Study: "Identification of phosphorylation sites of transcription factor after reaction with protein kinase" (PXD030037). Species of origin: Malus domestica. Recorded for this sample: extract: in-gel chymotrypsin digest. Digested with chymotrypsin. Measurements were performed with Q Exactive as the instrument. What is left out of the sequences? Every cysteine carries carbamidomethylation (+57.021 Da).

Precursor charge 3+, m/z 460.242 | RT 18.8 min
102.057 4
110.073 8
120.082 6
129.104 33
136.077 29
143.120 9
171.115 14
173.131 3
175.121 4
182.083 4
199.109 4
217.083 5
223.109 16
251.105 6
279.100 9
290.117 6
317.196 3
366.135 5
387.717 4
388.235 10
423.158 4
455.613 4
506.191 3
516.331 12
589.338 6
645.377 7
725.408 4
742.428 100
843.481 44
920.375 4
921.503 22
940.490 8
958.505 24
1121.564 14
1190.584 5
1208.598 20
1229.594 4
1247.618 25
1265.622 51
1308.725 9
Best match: LGSYDTPEKAARA - 99%
Formula: C59H95N17O21
Calculated mass: 1377.6888 Da
Intensity explained: 78%
Neutral mass: 1377.704 Da
Cleavage: one end was not made by the enzyme
Peak assignments: 742.428 = y7 | 1265.622 = y12 | 843.481 = y8 | 136.077 = immonium Y | 1247.618 = y12-H2O | 958.505 = y9 | 1208.598 = y11 | 223.109 = int. SY-CO | 171.115 = b2 | 1121.564 = y10 | 516.331 = y5 | 388.235 = y4 | 143.120 = a2 | 279.100 = int. YD | 940.490 = y9-H2O | 645.377 = y6 | 251.105 = int. SY | 217.083 = int. DT | 1190.584 = y11-H2O | 366.135 = int. SYD | 725.408 = y7-NH3 | 102.057 = immonium E | 199.109 = int. TP | 423.158 = int. GSYD | 317.196 = y3